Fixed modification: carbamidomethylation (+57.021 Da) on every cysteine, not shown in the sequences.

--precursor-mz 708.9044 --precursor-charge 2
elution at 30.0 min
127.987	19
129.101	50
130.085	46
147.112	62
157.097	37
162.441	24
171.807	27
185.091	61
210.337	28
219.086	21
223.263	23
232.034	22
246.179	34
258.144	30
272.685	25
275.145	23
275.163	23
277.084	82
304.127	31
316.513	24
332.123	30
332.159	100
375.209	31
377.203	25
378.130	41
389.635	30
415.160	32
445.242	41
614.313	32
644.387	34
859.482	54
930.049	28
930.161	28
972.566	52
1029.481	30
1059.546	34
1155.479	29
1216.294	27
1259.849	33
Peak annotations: 147.11: y1 +K; 246.18: y2 +V; 859.48: y7; 972.57: y8 +I; 185.09: b2 +SP; 332.16: b3 +F; 445.24: b4 +L; 129.10: y1-H2O; 130.09: y1-NH3; 157.10: a2
Call: SPFLINKEEIVK
Estimated confidence: 0.99
Modifications: none; Elemental formula: C66H109N15O19; Precursor error: -5.8 ppm; Matched intensity: 38%; Backbone bonds with an ion: 6 of 11; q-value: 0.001; Source protein: ADP-dependent (S)-NAD(P)H-hydrate dehydratase (nnrD, A5FGT0)

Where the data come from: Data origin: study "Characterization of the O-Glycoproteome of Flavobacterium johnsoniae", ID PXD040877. Origin (species): Flavobacterium johnsoniae UW101. Sample details: strain: UW101; material: soluble fraction; extract: SDS-PAGE gel bands, trypsin digest. The peptides result from digestion with trypsin. MS/MS acquired on Orbitrap Fusion Lumos.